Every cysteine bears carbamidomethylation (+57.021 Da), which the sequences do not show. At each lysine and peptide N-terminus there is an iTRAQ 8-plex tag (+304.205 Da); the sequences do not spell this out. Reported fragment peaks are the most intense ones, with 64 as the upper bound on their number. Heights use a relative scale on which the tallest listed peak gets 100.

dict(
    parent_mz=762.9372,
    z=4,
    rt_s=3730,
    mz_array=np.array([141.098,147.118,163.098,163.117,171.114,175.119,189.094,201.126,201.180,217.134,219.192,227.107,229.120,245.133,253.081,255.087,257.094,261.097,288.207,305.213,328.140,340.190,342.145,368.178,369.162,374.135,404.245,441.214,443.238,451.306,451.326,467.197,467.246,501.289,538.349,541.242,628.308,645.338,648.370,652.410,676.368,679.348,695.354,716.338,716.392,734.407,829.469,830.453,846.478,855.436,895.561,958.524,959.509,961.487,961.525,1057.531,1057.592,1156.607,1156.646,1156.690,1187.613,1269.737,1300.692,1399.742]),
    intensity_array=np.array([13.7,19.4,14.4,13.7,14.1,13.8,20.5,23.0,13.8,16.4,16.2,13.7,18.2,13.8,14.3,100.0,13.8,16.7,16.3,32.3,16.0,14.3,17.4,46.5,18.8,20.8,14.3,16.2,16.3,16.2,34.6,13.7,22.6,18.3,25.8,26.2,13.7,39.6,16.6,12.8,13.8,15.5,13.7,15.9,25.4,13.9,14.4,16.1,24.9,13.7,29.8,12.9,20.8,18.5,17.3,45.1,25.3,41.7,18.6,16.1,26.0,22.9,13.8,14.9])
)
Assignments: 451.326 (y1+ +K); 538.349 (y2+ +S); 895.561 (y5+ +PFL); 846.478 (b5+); 961.525 (b6+ +D); 1187.613 (b8+ +PE); 1300.692 (b9+ +L); 1399.742 (b10+ +V); 305.213 (tag ion)
Top candidate: EEIGLDPELVNVVTVLEPFLSK
Confidence in the match: 90%
Modifications: only the fixed ones; Molecular formula: C126[13C]14H230N30[15N]2O42; Calculated monoisotopic mass: 3047.7256 Da; Precursor mass error: -1.9 ppm; Observed mass: 3047.720 Da; Residues whose order the peaks leave open: E1-L5, P7-E8, N11-E17, P18-L20

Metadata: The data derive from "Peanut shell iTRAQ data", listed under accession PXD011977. Sample: Arachis hypogaea. Recorded for this sample: run type: fraction series; material: shell; extract: high-pH reversed-phase peptide fraction; itraq channels: mixed treatment conditions. Protease: trypsin. MS instrument: TripleTOF 5600.